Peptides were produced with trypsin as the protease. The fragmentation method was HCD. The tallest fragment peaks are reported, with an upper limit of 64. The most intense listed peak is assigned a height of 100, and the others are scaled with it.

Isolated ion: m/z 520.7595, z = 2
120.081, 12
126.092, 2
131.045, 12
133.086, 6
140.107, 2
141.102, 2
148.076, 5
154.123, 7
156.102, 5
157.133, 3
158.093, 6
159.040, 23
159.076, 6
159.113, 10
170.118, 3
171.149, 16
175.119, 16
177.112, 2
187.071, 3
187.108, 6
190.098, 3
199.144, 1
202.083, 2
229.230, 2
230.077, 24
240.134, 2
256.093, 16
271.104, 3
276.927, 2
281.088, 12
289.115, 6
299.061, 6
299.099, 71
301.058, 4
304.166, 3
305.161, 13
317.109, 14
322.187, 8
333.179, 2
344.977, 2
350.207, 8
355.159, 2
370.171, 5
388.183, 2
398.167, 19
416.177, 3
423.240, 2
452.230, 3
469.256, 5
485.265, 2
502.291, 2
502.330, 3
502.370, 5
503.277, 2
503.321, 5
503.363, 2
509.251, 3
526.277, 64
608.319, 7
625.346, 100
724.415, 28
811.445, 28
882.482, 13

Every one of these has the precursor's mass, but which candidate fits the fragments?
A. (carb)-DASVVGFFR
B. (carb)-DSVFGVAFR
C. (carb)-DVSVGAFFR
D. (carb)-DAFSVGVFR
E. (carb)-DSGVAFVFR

(carb)-DASVVGFFR, listed as A. The number of matched b and y ions is 12 for A, 4 for B, 5 for C, 6 for D and 4 for E.

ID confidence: 0.90
Explained peaks: imm. F at 120.081 | a1 at 131.045 | y1-NH3 at 158.093 | b1 at 159.040 | internal AS at 159.076 | internal SV-CO at 159.113 | internal VV-CO at 171.149 | y1 at 175.119 | internal SV at 187.108 | internal VV at 199.144 | a2 at 202.083 | b2 at 230.077 | a3 at 289.115 | b3-H2O at 299.099 | internal VGF at 304.166 | y2-NH3 at 305.161 | b3 at 317.109 | y2 at 322.187 | a4 at 388.183 | b4-H2O at 398.167 | b4 at 416.177 | y3-NH3 at 452.230 | y3 at 469.256 | y4-NH3 at 509.251 | y4 at 526.277 | y5-NH3 at 608.319 | y5 at 625.346 | y6 at 724.415 | y7 at 811.445 | y8 at 882.482